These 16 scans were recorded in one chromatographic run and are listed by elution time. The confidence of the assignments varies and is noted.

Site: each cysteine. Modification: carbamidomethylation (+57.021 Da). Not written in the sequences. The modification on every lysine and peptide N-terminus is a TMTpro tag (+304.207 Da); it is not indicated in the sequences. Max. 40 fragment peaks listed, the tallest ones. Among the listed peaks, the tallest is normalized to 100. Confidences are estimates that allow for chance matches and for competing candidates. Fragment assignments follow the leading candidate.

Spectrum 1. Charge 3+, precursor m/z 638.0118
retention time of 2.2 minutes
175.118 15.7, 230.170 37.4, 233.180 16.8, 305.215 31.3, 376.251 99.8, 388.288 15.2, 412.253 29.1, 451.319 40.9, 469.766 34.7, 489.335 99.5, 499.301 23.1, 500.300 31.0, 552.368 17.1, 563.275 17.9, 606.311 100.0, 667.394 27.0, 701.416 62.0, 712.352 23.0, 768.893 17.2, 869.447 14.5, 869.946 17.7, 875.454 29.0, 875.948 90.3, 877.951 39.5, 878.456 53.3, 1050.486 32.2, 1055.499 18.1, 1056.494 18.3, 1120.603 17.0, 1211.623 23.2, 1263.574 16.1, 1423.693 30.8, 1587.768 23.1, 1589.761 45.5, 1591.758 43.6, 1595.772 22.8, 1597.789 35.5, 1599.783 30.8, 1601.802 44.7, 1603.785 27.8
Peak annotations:
  305.215 tag ion
  376.251 b1
  412.253 y4²⁺
  451.319 y1
  469.766 y5²⁺
  489.335 b2
  552.368 y2
  606.311 y8²⁺
  667.394 y3
  701.416 b4
  712.352 y10²⁺
  768.893 y11²⁺
  1211.623 y8
  1423.693 y10
Top candidate: ALPDSGEDRDTK - 0.99
Elemental formula: C68[13C]14H136N18[15N]4O29
Organism: Homo sapiens
Precursor neutral mass: 1911.014 Da
Order taken from the database: P3-D4, S5-E7

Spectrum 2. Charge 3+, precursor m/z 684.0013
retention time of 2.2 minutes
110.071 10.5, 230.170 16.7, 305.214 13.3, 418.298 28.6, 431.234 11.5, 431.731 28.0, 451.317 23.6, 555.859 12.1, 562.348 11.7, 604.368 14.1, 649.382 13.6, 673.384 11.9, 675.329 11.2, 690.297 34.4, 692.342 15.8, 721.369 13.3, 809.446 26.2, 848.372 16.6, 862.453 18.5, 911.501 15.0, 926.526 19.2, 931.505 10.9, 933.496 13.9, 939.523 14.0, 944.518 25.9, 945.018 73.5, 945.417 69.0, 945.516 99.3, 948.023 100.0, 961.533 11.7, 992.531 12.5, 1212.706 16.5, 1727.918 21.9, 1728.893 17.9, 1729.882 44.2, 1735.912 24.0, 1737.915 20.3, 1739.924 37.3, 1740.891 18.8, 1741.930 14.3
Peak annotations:
  305.214 tag ion
  418.298 b1
  604.368 b3
  673.384 b4-H2O
  690.297 y7
  848.372 y9
  862.453 b6
  933.496 b7
  945.417 y10
Top candidate: IEGSNGAATPSAPCGSGGR - 0.90
Elemental formula: C76[13C]7H137N25[15N]2O31S
Organism: Homo sapiens
Precursor neutral mass: 2048.982 Da
Order taken from the database: E2-G3, S4-G6, A8-T9, S11-A12, P13-R19

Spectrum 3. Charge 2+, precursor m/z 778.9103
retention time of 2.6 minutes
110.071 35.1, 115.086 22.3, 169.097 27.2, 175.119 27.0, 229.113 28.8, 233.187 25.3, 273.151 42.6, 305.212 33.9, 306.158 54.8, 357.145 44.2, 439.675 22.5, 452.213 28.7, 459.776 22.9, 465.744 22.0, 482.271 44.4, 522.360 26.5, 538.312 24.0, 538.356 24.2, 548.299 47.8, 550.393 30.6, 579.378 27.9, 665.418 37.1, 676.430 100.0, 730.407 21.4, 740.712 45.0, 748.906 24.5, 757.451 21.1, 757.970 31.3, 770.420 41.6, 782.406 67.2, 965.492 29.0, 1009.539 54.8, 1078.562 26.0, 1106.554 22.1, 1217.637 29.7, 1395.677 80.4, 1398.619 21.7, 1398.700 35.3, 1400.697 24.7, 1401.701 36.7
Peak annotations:
  110.071 immonium H
  175.119 y1
  305.212 tag ion
  306.158 y2
  782.406 y6
  1009.539 b7
Top candidate: VEGANPHLEMR - 0.90
Elemental formula: C60[13C]7H110N18[15N]2O20S
Organism: Homo sapiens
Precursor neutral mass: 1555.806 Da
Order taken from the database: V1-N5, P6-H7, L8-E9

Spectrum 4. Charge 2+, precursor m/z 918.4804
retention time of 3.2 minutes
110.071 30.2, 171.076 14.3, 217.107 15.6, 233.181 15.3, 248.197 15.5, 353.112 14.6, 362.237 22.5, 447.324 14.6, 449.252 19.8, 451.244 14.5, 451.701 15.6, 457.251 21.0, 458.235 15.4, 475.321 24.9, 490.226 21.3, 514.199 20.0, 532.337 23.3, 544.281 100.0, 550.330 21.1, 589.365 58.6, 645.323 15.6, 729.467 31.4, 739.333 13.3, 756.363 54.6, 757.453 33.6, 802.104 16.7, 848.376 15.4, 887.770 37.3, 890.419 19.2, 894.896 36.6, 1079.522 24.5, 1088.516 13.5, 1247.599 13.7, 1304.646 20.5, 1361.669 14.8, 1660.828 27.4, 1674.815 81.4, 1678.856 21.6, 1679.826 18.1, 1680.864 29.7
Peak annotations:
  362.237 b1
  447.324 a2
  457.251 y4
  475.321 b2
  532.337 b3
  544.281 y5
  589.365 b4
  739.333 y7-NH3
  756.363 y7
  757.453 b6
  1079.522 y10
  1247.599 y12
  1304.646 y13
  1361.669 y14
Top candidate: GLGGPAPPEPDSGPQR - 0.99
Elemental formula: C73[13C]7H127N21[15N]2O26
Organism: Homo sapiens
Precursor neutral mass: 1834.946 Da
Order taken from the database: P5-A6, P7-E9, P10-D11, G13-R16

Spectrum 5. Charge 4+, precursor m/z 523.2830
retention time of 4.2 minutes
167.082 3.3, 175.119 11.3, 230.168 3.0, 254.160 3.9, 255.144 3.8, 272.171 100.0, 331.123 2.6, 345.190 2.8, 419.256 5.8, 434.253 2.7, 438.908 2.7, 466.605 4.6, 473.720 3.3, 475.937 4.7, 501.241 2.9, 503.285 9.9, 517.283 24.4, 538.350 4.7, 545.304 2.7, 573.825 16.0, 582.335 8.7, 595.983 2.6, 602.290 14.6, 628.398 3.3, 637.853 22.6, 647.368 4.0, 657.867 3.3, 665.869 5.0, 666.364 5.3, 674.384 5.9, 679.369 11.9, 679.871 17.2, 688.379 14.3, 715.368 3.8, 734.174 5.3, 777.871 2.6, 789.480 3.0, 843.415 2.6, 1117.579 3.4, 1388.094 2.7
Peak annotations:
  175.119 y1
  254.160 y2-H2O
  255.144 y2-NH3
  272.171 y2
  331.123 int TND
  419.256 b1
  501.241 y4
  517.283 b6²⁺
  573.825 b7²⁺
  602.290 y5
  637.853 b8²⁺
  647.368 b3
  679.369 b9-H2O²⁺
  679.871 b9-NH3²⁺
  688.379 b9²⁺
  715.368 y6
Top candidate: NIDRTELQTITNDPR - 0.99
Elemental formula: C81[13C]7H149N25[15N]2O31
Organism: Homo sapiens
Precursor neutral mass: 2089.103 Da
Order taken from the database: I2-D3, R4-E6, N12-D13

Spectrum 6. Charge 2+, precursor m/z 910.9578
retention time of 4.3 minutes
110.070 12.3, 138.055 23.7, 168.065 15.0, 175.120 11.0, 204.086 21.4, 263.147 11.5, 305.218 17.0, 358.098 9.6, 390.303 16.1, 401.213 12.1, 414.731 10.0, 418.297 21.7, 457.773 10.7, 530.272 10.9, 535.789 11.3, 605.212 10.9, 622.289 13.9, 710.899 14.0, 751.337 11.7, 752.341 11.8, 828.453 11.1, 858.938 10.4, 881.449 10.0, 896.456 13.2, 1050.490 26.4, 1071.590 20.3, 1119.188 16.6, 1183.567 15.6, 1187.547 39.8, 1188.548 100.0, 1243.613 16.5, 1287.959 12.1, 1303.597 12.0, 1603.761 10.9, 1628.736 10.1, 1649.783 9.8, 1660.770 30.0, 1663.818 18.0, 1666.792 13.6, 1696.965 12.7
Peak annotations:
  110.070 immonium H
  175.120 y1
  390.303 a1
  418.297 b1
  535.789 b7²⁺
  622.289 y5
  751.337 y6
  828.453 b5
  1050.490 y9
  1187.547 y10
Top candidate: LTDHGLEEISSCR - 0.99
Elemental formula: C69[13C]7H126N20[15N]2O27S
Organism: Homo sapiens
Precursor neutral mass: 1819.901 Da
Order taken from the database: T2-D3, L6-E7, I9-C12

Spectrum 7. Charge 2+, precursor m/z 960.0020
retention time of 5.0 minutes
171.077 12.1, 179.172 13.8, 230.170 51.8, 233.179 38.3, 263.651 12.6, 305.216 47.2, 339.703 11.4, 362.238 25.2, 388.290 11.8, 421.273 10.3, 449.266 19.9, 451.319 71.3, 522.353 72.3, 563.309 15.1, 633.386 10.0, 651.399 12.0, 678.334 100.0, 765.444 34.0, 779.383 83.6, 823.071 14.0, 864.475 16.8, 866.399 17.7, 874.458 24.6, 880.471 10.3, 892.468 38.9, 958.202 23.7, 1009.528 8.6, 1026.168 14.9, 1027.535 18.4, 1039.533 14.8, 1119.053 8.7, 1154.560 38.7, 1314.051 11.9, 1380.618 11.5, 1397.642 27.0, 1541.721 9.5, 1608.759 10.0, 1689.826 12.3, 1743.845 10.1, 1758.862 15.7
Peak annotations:
  305.216 tag ion
  362.238 b1
  421.273 a2
  449.266 b2
  451.319 y1
  522.353 y2
  563.309 b3
  633.386 y3-H2O
  651.399 y3
  678.334 b4
  765.444 y4
  779.383 b5
  864.475 a6
  874.458 b6-H2O
  880.471 y5
  892.468 b6
  1009.528 y6-H2O
  1027.535 y6
  1039.533 b7
  1154.560 b8
  1380.618 b10-NH3
  1397.642 b10
Top candidate: GSNDTIFDNEAK - 0.99
Elemental formula: C70[13C]14H133N17[15N]4O29
Organism: Homo sapiens
Precursor neutral mass: 1917.989 Da
Order taken from the database: none

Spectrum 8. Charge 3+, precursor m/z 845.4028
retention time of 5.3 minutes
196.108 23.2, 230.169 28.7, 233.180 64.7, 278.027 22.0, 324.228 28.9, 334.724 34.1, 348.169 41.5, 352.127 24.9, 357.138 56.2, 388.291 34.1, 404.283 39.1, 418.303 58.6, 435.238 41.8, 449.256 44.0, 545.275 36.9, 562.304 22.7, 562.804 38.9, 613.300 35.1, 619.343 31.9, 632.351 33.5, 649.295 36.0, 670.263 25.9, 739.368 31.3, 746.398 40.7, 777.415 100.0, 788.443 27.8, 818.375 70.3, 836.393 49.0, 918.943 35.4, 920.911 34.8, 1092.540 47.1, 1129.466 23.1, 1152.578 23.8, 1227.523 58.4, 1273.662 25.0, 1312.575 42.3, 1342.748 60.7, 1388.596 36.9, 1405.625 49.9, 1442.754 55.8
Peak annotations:
  357.138 int PGSD
  619.343 b2
  649.295 y7
  777.415 b4
  818.375 y9-NH3
  920.911 y20-H2O²⁺
  1388.596 y15-NH3
  1405.625 y15
Top candidate: WQGTPGPTPGSDVDSVGGGSESR - 0.60; or other - 0.40
Precursor neutral mass: 2533.187 Da

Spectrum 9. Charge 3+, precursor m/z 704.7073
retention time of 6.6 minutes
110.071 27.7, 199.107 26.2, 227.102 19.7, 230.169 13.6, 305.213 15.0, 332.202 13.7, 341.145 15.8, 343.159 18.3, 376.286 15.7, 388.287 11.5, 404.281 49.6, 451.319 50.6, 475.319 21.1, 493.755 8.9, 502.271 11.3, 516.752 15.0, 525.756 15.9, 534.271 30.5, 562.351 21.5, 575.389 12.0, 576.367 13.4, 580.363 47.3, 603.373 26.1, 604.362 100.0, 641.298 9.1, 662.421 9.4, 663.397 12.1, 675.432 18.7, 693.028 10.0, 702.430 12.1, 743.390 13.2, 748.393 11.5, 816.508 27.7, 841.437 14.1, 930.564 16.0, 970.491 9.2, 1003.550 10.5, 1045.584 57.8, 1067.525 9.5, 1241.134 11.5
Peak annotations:
  199.107 int PE-CO
  227.102 int PE
  305.213 tag ion
  341.145 int PEN
  343.159 int LND
  376.286 a1
  404.281 b1
  451.319 y1
  475.319 b2
  502.271 y6-CH4SO²⁺
  525.756 y6-NH3²⁺
  534.271 y6²⁺
  562.351 y2-H2O
  576.367 a3
  580.363 y2
  604.362 b3
  663.397 y3-CH4SO
  816.508 b5
  841.437 y4
  930.564 b6
  970.491 y5
  1045.584 b7
  1067.525 y6
Top candidate: VAEVLNDPENM[+15.9949]EK - 0.99
Elemental formula: C78[13C]14H152N18[15N]4O31S
Organism: Homo sapiens
Precursor neutral mass: 2111.100 Da
Order taken from the database: V4-L5, N10-M11

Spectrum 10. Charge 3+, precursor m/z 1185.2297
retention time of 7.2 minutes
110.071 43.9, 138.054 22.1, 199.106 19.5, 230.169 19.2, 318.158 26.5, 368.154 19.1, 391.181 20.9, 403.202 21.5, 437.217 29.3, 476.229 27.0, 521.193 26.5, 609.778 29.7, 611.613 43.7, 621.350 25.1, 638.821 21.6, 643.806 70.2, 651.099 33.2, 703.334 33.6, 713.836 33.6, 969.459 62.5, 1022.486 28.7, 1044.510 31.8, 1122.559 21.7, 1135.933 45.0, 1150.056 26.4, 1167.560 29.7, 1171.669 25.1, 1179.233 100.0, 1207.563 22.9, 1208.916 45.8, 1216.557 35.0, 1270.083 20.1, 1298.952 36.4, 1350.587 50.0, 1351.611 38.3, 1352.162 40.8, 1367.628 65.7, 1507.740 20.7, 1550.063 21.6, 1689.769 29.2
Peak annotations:
  110.071 immonium H
  621.350 b4
  643.806 b10-H2O²⁺
  703.334 b11²⁺
  969.459 b7
  1122.559 y10
  1150.056 b21-H2O²⁺
  1167.560 b9
  1179.233 p-H2O³⁺
  1207.563 b22-H2O²⁺
  1216.557 b22²⁺
  1351.611 y13
Top candidate: SASACSTPTHTPQDSLTGVGGDVQEAFAQSSR - 0.60; or other - 0.40
Precursor neutral mass: 3552.667 Da

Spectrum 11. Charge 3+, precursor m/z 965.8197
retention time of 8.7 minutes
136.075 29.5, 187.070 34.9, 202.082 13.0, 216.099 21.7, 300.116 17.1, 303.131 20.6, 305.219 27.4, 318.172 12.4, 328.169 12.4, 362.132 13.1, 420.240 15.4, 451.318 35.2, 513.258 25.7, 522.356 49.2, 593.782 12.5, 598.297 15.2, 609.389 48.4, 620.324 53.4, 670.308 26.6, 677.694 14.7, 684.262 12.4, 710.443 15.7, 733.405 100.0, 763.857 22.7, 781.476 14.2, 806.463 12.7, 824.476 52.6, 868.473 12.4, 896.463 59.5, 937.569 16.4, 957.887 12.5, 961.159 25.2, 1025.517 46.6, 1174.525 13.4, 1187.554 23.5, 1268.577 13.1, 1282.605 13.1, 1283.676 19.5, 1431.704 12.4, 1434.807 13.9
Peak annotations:
  136.075 immonium Y
  187.070 int GE
  202.082 int NS
  216.099 int TN
  303.131 int TNS
  420.240 b1
  451.318 y1
  522.356 y2
  609.389 y3
  620.324 b3
  710.443 y4
  733.405 b4
  806.463 y5-H2O
  824.476 y5
  868.473 a5
  896.463 b5
  937.569 y6
  1025.517 b6
  1268.577 b8-H2O
Top candidate: DEAIYECTATNSLGEINTSAK - 0.99
Elemental formula: C110[13C]14H201N27[15N]4O45S
Organism: Homo sapiens
Precursor neutral mass: 2894.437 Da
Order taken from the database: E2-A3, C7-E15

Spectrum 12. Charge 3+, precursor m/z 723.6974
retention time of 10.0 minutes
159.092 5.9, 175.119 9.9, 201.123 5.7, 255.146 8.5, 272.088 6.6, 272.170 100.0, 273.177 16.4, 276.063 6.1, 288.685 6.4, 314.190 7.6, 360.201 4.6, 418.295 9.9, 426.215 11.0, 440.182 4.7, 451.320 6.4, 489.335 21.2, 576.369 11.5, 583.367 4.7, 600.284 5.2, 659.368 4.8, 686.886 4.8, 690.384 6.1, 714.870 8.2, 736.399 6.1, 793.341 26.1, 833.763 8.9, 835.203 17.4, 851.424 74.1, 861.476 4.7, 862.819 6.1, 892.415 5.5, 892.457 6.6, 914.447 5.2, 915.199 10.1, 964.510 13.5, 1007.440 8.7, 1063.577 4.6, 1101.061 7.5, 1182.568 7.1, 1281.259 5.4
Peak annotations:
  175.119 y1
  255.146 y2-NH3
  272.170 y2
  276.063 int CD
  418.295 b1
  489.335 b2
  576.369 b3
  736.399 b4
  793.341 y7
  851.424 b5
  892.415 y8
  964.510 b6
  1007.440 y9
  1063.577 b7
Top candidate: LASCDIVVDVGGEYDPR - 0.99
Elemental formula: C87[13C]7H150N22[15N]2O32S
Organism: Homo sapiens
Precursor neutral mass: 2168.070 Da
Order taken from the database: G11-D15

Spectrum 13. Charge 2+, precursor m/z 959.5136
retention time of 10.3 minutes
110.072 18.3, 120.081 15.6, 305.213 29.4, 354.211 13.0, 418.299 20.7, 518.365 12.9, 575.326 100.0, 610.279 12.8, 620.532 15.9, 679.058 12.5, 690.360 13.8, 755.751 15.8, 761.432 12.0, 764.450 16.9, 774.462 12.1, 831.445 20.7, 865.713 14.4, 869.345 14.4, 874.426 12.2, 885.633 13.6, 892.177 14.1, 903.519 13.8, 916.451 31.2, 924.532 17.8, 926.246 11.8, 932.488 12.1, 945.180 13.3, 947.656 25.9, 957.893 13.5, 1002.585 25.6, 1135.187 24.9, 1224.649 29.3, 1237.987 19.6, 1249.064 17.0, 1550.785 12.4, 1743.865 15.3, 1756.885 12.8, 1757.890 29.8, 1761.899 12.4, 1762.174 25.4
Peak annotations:
  120.081 immonium F
  305.213 tag ion
  354.211 y3-NH3
  418.299 b1
  518.365 a2
  575.326 y5
  690.360 y6
  774.462 b4
  903.519 b5
  916.451 y8
  1002.585 b6
Top candidate: LQEVEVPEDFGPVR - 0.90
Elemental formula: C80[13C]7H137N19[15N]2O27
Organism: Homo sapiens
Precursor neutral mass: 1917.013 Da
Order taken from the database: Q2-V4, P7-E8, F10-R14

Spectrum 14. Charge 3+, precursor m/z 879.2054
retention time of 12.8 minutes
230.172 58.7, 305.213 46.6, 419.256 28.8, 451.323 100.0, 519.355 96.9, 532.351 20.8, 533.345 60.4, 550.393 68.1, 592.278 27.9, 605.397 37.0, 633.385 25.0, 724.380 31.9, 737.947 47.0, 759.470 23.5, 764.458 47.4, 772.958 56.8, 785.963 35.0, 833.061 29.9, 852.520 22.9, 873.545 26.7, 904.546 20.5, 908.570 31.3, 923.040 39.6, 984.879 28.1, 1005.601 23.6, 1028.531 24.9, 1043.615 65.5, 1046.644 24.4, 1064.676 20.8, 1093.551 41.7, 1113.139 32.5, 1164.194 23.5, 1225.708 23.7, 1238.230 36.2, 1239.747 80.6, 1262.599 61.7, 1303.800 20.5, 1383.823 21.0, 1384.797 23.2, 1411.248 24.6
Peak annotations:
  305.213 tag ion
  419.256 b1
  451.323 y1
  533.345 b4²⁺
  550.393 y2
  605.397 a3
  633.385 b3
  737.947 b8²⁺
  764.458 b9-H2O²⁺
  785.963 y11²⁺
  873.545 p-NH3³⁺
  923.040 b11²⁺
  1043.615 b13²⁺
Top candidate: NTLKPSPQAWLQLVK - 0.99
Elemental formula: C104[13C]21H206N24[15N]6O30
Organism: Homo sapiens
Precursor neutral mass: 2634.594 Da
Order taken from the database: T2-L3, P5-Q8, A9-L11, Q12-L13

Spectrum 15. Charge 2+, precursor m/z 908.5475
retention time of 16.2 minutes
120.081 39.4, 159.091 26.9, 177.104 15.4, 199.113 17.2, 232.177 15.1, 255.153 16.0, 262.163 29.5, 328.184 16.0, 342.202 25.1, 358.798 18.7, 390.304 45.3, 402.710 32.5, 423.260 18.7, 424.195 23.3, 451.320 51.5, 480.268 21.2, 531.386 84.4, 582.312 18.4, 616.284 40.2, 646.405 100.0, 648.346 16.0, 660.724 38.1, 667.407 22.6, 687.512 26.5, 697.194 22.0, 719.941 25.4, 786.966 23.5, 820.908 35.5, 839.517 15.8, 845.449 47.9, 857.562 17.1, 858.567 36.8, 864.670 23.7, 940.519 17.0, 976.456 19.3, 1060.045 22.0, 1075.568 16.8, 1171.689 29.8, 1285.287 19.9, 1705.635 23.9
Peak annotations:
  120.081 immonium F
  328.184 int DLV
  342.202 int LDL
  390.304 a1
  451.320 y1
  531.386 b2
  646.405 b3
  845.449 y4
  858.567 b5
  940.519 y5-H2O
Top candidate: ILDLVISCFK - 0.98
Elemental formula: C72[13C]14H144N14[15N]4O21S
Organism: Homo sapiens
Precursor neutral mass: 1815.080 Da
Order taken from the database: I1-L2, L4-V5, S7-F9

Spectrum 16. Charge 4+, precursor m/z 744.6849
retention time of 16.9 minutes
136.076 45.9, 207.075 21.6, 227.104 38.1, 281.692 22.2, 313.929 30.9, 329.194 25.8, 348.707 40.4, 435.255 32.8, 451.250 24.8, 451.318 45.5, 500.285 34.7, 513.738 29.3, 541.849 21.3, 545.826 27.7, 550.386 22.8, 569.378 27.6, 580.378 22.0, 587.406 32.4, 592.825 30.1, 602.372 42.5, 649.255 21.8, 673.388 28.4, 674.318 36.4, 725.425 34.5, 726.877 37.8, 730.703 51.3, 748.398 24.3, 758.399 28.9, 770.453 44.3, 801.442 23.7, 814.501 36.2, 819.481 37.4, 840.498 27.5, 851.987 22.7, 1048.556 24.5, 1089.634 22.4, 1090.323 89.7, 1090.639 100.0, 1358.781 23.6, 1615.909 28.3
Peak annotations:
  136.076 immonium Y
  451.318 y1
  673.388 y10²⁺
  814.501 b5
  1090.639 b7
Top candidate: IVAPELYIAVGISGAIQHLAGM[+15.9949]K - 0.60; or other - 0.40
Precursor neutral mass: 2974.710 Da

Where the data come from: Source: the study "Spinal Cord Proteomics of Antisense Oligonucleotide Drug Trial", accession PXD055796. Sample: Homo sapiens. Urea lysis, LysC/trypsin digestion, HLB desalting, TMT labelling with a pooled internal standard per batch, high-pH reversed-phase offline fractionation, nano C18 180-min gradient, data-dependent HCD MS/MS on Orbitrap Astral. Sample conditions: run type: fraction series; material: spinal cord tissue; extract: high-pH reversed-phase peptide fraction; fraction: 56. Protease used: trypsin. The instrument was Orbitrap Astral, and the fragmentation method was HCD.